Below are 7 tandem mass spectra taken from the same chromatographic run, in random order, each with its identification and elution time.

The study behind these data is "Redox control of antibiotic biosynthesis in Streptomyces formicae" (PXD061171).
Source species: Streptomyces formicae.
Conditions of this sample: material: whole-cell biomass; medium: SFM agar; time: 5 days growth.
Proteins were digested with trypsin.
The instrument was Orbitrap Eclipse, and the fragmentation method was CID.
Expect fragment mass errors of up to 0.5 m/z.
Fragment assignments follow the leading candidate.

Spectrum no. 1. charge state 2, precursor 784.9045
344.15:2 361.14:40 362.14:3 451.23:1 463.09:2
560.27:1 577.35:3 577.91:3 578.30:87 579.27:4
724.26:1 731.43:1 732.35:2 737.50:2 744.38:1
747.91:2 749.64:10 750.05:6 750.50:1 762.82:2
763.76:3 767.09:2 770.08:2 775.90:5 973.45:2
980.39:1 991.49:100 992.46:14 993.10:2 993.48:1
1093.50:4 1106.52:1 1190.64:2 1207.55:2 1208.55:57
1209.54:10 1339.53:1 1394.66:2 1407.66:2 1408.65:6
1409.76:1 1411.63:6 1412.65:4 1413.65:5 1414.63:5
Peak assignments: y2 +WR at 361.14, y8 at 991.49, y10 +TD at 1207.55, b1 +[+304.2071]-G at 362.14, b3 +TD at 578.30, b5 +PG at 732.35, b8 +TFI at 1093.50, b9 +D at 1208.55, b10 +W at 1394.66, y2-NH3 at 344.15, y8-H2O at 973.45, b3-H2O at 560.27, prec-H2O(2+) at 775.90, b3 isotope at 579.27, y8 isotope at 992.46, b9 isotope at 1209.54
Top candidate: [+304.2071]-GTDPGTFIDWR, probability 0.99
RT (min): 78.0

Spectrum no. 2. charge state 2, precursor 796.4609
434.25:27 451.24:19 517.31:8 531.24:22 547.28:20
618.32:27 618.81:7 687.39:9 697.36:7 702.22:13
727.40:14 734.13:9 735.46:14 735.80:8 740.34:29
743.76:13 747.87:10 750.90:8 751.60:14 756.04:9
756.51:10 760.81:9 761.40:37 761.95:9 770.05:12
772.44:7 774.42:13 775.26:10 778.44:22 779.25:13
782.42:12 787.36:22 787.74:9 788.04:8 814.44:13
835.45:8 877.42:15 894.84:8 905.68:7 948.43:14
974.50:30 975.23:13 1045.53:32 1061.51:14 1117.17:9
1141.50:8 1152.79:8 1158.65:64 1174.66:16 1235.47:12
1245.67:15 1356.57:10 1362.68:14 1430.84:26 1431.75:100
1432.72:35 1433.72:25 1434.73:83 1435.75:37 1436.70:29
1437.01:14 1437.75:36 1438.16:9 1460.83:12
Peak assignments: y5 at 531.24, y8 +GLL at 814.44, y9 +C[+57.0215] at 974.50, y10 +A at 1045.53, y11 +L at 1158.65, b1 +[+304.2071]-E at 434.25, b2 +L at 547.28, b3 +A at 618.32, b4 +C[+57.0215] at 778.44, b5 +G at 835.45, b6 +L at 948.43, b7 +L at 1061.51, b8 +L at 1174.66, b9 +A at 1245.67, y11-NH3 at 1141.50, prec-H2O(2+) at 787.36, b4 isotope at 779.25
Top candidate: [+304.2071]-ELAC[+57.0215]GLLLATAR, probability 0.99
RT (min): 85.3

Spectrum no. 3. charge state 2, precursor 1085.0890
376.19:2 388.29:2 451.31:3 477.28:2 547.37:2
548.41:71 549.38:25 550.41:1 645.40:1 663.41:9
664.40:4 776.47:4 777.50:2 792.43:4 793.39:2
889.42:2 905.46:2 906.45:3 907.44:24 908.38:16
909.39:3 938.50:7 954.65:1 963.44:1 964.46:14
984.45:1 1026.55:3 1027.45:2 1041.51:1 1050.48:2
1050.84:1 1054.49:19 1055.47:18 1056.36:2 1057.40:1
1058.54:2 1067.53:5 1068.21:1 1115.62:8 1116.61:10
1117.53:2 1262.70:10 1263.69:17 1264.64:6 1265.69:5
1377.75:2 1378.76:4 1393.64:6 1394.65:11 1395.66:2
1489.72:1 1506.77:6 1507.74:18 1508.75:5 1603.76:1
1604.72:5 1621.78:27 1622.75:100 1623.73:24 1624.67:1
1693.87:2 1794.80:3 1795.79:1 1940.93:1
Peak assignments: y1 +K[+304.2071] at 451.31, y2 +P at 548.41, y4 +ID at 776.47, y5 +E at 905.46, y7 +PL at 1115.62, y8 +F at 1262.70, b1 +[+304.2071]-A at 376.19, b2 +T at 477.28, b4 +WE at 792.43, b5 +D at 907.44, b6 +F at 1054.49, b8 +PL at 1264.64, b9 +E at 1393.64, b11 +ID at 1621.78, b5-H2O at 889.42, b11-H2O at 1603.76, b11-NH3 at 1604.72, a6 at 1026.55, y3 or b3 at 663.41, y2 isotope at 549.38, y4 isotope at 777.50, b4 isotope at 793.39, b5 isotope at 908.38, b8 isotope at 1265.69
Top candidate: [+304.2071]-ATWEDFPLEIDPK[+304.2071], probability 0.99
RT (min): 95.2

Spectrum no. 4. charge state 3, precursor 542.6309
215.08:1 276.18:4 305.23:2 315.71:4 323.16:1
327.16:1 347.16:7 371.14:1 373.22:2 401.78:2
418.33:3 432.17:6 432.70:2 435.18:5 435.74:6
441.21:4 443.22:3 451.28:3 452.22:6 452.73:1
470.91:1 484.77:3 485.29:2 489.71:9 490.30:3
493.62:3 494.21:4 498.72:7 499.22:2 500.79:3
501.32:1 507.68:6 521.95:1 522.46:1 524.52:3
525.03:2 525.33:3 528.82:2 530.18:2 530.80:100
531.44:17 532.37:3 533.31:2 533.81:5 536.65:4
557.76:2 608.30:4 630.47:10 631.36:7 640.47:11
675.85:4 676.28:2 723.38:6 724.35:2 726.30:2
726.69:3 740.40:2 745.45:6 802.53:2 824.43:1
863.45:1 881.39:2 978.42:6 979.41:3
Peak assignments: y2 +TR at 276.18, y3 +A at 347.16, y4 +F at 494.21, y5 +N at 608.30, y6 +D at 723.38, y7 +T at 824.43, y8 +G at 881.39, y8(2+) at 441.21, y9(2+) +D at 498.72, b1 +[+304.2071]-L at 418.33, b2 +I at 531.44, b3 +V at 630.47, b4 +D at 745.45, b9(2+) at 640.47, b10(2+) +A at 675.85, y9-H2O at 978.42, y9-H2O(2+) at 489.71, b7-H2O(2+) at 500.79, b2 isotope at 532.37, y6 isotope at 724.35
Top candidate: [+304.2071]-LIVDGTDNFATR, probability 0.99
RT (min): 72.0

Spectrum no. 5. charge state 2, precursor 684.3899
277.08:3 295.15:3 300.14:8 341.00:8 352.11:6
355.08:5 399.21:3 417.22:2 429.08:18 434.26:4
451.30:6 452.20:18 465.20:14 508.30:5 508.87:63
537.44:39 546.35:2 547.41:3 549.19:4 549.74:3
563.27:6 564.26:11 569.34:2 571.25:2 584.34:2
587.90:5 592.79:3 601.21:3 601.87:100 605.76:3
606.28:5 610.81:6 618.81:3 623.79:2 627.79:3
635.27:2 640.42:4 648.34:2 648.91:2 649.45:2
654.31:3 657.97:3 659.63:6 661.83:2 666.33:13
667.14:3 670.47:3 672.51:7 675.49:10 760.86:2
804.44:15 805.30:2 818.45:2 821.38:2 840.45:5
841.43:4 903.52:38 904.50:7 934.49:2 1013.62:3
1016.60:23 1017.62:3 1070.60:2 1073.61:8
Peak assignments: y2 +EF at 295.15, y3 +G at 352.11, y4 +L at 465.20, y5 +V at 564.26, y8 +GSI at 821.38, y9 +I at 934.49, b1 +[+304.2071]-E at 434.26, b2 +I at 547.41, b5 +GSI at 804.44, b6 +V at 903.52, b7 +L at 1016.60, b8 +G at 1073.61, y2-H2O at 277.08, y5-H2O at 546.35, prec-H2O(2+) at 675.49, b5 isotope at 805.30, b6 isotope at 904.50, b7 isotope at 1017.62
Top candidate: [+304.2071]-EIGSIVLGEF, probability 0.99
RT (min): 101.8

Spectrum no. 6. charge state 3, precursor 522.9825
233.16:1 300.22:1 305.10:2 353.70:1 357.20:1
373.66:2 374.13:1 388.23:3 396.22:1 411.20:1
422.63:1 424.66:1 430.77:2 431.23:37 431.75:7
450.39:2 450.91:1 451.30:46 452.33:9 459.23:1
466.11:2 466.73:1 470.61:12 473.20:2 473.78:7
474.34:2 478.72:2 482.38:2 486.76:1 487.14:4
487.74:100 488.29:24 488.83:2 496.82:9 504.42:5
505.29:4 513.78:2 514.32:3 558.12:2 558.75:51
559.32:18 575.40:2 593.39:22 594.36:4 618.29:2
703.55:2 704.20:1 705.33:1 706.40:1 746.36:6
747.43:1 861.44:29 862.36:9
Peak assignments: y1 +K[+304.2071] at 451.30, y3 +AA at 593.39, b3 +[+304.2071]-AEL at 618.29, b4 +Q at 746.36, b4(2+) at 373.66, b5 +D at 861.44, b5(2+) at 431.23, b6(2+) +L at 487.74, b8(2+) +AA at 558.75, y2-H2O at 504.42, b7-H2O(2+) at 514.32, y1 isotope at 452.33, y3 isotope at 594.36, b4 isotope at 747.43, b5 isotope at 862.36
Top candidate: [+304.2071]-AELQDLAAK[+304.2071], probability 0.99
RT (min): 68.3

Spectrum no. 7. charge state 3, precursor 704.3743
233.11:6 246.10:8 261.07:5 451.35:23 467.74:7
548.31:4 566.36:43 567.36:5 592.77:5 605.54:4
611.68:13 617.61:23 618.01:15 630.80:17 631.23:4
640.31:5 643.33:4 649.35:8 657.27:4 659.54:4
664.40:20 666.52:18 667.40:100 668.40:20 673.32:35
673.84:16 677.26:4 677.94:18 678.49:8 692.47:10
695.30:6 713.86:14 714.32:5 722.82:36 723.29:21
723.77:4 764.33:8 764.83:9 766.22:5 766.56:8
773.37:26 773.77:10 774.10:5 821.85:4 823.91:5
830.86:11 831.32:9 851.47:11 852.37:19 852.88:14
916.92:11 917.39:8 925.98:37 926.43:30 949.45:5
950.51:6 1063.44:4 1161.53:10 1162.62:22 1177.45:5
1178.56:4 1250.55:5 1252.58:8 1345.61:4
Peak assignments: y1 +K[+304.2071] at 451.35, y3 +TD at 667.40, y4 +V at 766.56, y10(2+) at 630.80, y13(2+) +TER at 823.91, y14(2+) +G at 852.37, y15(2+) +F at 925.98, y15(3+) at 618.01, b2 +LF at 261.07, b6 at 695.30, b7 +R at 851.47, b9 +PD at 1063.44, b11 +GG at 1177.45, b13 +PA at 1345.61, b13(2+) at 673.32, b14(2+) +V at 722.82, b16(2+) +TD at 830.86, y3-H2O at 649.35, b6-H2O at 677.26, b13-H2O(2+) at 664.40, b14-H2O(2+) at 713.86, y2 or b5 at 566.36, b15-H2O(2+) or y12-H2O(2+) at 764.33, b15(2+) or y12(2+) at 773.37, y3 isotope at 668.40, b11 isotope at 1178.56
Top candidate: LFFGTERPDGGPAVTDK[+304.2071], probability 0.99
RT (min): 66.3